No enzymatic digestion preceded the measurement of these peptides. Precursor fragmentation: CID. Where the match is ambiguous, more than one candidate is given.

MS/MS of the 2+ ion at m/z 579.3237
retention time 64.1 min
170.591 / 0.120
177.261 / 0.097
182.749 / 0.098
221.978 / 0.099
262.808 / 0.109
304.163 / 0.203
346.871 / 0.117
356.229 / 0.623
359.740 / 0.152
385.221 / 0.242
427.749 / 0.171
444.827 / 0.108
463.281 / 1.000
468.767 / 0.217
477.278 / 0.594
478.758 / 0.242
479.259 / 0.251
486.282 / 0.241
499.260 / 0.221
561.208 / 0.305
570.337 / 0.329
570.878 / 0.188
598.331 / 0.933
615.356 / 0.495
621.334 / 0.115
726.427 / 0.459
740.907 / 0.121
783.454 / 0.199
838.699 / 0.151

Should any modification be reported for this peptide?
No, none.

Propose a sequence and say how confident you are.
1. RVENVKGAVW, confident

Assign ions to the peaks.
y2 (304.16); VKGA internal (356.23); b3 (385.22); b8²⁺ (427.75); b9-NH3²⁺ (468.77); b9²⁺ (477.28); b4 (499.26); a5 (570.34); b5 (598.33); b6 (726.43); b7 (783.45)